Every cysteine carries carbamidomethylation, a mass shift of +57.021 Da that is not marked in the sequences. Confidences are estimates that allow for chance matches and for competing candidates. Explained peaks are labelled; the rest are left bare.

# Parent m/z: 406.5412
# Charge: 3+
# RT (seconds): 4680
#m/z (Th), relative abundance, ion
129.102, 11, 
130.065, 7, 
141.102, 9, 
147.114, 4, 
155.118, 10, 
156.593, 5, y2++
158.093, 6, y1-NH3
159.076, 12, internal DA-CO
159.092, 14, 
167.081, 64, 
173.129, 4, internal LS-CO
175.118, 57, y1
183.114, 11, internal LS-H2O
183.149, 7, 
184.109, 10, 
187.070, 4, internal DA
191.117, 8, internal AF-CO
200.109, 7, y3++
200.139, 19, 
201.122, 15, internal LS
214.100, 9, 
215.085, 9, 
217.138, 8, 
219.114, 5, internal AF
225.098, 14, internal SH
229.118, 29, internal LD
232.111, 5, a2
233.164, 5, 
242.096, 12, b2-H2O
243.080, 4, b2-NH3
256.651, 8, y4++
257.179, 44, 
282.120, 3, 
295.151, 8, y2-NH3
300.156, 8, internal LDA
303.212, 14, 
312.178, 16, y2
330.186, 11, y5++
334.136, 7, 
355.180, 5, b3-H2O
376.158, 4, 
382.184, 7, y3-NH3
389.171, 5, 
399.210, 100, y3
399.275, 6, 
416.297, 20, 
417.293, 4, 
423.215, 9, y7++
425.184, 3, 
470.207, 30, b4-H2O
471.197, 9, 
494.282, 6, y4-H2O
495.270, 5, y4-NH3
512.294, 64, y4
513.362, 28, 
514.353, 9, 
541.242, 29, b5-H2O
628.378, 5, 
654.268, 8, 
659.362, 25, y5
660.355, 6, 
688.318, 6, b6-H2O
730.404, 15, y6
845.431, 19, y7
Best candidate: QMLDAFLSHR [confident, 99%]
Monoisotopic mass: 1216.6023 Da; Precursor error: -0.4 ppm; Explained intensity: 61%; Backbone bonds with an ion: 7 of 9; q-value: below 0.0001; Species: Cupriavidus metallidurans; Precursor neutral mass: 1216.602 Da

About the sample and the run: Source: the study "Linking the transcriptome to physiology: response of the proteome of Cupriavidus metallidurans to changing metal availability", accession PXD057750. The sample originates from Cupriavidus metallidurans CH34. Sample conditions: medium: Tris-buffered mineral salt medium with sodium gluconate. Cleaved with trypsin. Fragmentation: HCD; instrument: Orbitrap Exploris 480.